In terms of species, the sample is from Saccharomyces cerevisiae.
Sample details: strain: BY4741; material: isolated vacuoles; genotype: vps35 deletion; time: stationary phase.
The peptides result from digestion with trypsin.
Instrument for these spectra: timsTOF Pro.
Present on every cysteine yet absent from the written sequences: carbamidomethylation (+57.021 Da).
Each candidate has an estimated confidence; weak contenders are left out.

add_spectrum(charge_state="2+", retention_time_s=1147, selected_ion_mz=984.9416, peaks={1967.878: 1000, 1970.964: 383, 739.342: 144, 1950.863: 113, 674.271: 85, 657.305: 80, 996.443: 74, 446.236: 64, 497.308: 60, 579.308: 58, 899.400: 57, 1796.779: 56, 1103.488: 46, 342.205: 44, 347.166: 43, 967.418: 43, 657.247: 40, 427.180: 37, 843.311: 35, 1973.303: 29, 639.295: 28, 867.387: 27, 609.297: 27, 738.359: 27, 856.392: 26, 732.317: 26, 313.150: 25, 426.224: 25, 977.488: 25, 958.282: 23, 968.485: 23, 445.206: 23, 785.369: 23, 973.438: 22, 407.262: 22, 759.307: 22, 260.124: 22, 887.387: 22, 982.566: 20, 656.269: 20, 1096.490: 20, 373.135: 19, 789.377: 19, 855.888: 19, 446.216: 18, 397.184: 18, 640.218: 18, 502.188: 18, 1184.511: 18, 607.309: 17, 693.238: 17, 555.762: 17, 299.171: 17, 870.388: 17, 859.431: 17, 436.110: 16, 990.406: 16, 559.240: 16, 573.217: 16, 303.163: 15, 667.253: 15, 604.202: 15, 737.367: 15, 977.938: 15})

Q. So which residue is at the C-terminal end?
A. The residue is lysine (K).

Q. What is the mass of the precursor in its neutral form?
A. The expression (m/z − 1.00728) × 2 evaluates to 1967.869 Da.

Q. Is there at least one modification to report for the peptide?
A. Modifications to report: none.

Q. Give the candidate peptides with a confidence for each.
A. {"TASANNDWIEQCGDFLK": 0.99}

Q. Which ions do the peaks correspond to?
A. b3 at 260.124 | b4-H2O at 313.150 | y3 at 407.262 | b5 at 445.206 | b6 at 559.240 | y5 at 579.308 | y10-H2O(2+) at 639.295 | b7-H2O at 656.269 | b7-NH3 at 657.247 | b7 at 674.271 | y6 at 739.342 | b8-NH3 at 843.311 | y7 at 867.387 | b9 at 973.438 | y8 at 996.443 | y15 at 1796.779
Probably co-isolated: DLIDEAQSNGWQYVGDR (2+), giving y3 at 347.166 | y4 at 446.236 | y5 at 609.297 | b6 at 657.305 | b7 at 785.369